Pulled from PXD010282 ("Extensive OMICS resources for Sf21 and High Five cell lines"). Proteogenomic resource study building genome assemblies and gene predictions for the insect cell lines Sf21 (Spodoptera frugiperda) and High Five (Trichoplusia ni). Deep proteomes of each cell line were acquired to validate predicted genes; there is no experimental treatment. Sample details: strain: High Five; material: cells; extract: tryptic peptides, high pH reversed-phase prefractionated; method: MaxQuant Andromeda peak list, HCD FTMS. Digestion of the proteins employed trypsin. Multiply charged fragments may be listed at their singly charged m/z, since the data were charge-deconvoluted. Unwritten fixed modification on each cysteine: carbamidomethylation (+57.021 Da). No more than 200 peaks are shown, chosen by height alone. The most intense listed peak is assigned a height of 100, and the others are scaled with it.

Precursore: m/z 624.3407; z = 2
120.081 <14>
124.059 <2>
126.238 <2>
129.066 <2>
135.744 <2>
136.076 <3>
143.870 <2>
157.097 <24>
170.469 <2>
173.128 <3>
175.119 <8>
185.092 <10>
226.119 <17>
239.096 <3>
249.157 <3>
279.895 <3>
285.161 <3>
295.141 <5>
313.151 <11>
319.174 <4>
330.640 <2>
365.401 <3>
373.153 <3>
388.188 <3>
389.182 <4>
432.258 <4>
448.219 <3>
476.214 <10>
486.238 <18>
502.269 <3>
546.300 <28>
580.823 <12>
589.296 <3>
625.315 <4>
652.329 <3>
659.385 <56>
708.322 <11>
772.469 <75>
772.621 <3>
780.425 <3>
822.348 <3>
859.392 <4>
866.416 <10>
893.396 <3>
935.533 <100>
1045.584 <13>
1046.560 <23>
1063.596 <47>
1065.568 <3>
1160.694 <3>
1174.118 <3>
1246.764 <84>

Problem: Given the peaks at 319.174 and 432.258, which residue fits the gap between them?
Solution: The residue matching the gap of 113.084 is leucine or isoleucine (L/I), residue mass 113.084.

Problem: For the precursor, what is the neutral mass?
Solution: From (m/z − 1.00728) × 2 we get 1246.667 Da.

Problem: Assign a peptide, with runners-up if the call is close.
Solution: SPQYILNLGSR
Confidence: high, 99%

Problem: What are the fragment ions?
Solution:
* 175.12 = y_1
* 319.17 = y_3
* 432.26 = y_4
* 546.30 = y_5
* 659.39 = y_6
* 772.47 = y_7
* 935.53 = y_8
* 1063.60 = y_9
* 580.82 = y_10^2+
* 185.09 = b_2
* 313.15 = b_3
* 476.21 = b_4
* 589.30 = b_5
* 1045.58 = y_9-H2O
* 1046.56 = y_9-NH3
* 295.14 = b_3-H2O
* 157.10 = a_2
* 448.22 = a_4
* 226.12 = internal-PQ
* 389.18 = internal-PQY
* 502.27 = internal-PQYI
* 136.08 = imm(Y)

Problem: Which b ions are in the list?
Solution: b2, b3, b4 and b5.